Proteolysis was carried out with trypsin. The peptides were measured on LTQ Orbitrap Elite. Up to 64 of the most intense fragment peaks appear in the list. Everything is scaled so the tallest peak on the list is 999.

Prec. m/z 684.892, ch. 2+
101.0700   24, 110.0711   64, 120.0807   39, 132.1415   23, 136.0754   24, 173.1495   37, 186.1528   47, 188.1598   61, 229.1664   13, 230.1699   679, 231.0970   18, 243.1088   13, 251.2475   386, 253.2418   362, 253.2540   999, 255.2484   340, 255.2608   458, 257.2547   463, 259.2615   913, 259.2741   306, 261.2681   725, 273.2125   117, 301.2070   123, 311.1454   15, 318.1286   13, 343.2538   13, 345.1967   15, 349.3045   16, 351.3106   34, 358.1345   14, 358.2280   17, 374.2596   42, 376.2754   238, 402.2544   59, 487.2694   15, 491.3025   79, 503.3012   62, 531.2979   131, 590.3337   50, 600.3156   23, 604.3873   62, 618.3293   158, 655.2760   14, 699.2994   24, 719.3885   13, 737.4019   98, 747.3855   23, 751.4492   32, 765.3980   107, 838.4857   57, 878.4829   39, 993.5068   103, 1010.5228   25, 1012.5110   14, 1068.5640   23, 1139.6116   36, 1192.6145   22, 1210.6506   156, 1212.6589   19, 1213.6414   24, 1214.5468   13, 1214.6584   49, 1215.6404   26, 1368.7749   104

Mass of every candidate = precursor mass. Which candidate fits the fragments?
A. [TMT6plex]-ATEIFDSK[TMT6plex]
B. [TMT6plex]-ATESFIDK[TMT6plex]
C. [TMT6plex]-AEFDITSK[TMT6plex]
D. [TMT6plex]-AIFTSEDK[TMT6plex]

Which one? B, [TMT6plex]-ATESFIDK[TMT6plex]. Ion types: b and y; matched: 7 for A, 12 for B, 4 for C and 6 for D.

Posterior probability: 99%
Peak assignments:
- 230.1699: whole tag
- 376.2754: y1
- 618.3293: b4
- 531.2979: b3
- 301.2070: b1
- 273.2125: a1
- 765.3980: b5
- 1368.7749: precursor
- 993.5068: b7
- 737.4019: a5
- 491.3025: y2
- 503.3012: a3
- 604.3873: y3
- 402.2544: b2
- 838.4857: y5
- 590.3337: a4
- 374.2596: a2
- 120.0807: F immonium
- 878.4829: b6
- 751.4492: y4
- 747.3855: b5-H2O
- 600.3156: b4-H2O